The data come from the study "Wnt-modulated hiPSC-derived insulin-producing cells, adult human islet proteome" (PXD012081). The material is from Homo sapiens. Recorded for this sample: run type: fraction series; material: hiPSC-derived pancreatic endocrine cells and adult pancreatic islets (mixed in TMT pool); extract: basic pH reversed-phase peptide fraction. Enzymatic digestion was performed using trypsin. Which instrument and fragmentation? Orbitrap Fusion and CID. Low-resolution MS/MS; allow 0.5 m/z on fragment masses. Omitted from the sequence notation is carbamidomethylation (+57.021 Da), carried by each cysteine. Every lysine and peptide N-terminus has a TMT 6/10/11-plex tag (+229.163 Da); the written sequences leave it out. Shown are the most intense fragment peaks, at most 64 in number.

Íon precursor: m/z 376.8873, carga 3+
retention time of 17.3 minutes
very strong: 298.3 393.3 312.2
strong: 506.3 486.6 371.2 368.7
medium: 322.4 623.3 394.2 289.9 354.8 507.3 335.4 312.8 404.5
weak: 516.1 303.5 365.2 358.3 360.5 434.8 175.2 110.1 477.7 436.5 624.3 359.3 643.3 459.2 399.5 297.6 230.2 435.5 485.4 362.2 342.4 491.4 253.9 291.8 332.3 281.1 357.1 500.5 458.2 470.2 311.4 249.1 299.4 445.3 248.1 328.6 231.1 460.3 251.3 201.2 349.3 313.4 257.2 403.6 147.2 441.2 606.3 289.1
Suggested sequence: QQHLAFR
Reliability: firm, 99%
Runners-up: -
Elemental formula: C48[13C]4H82N15[15N]O12; Calculated mass: 1127.6403 Da; Share of listed intensity explained: 55%; Protein match: Pre-rRNA-processing protein TSR1 homolog (TSR1, Q2NL82); Organism: Homo sapiens; Neutral mass: 1127.640 Da; Stretches of unproven order: none
Annotation: 110.1 (imm H), 175.2 (y1), 312.2 (b3(2+)), 322.4 (y5(2+) or y2), 358.3 (b1), 368.7 (b4(2+)), 371.2 (precursor-H2O(3+)), 393.3 (y3), 394.2 (y3+i), 404.5 (b5(2+)), 506.3 (y4), 507.3 (y4+i), 623.3 (b3), 624.3 (b3+i), 643.3 (y5)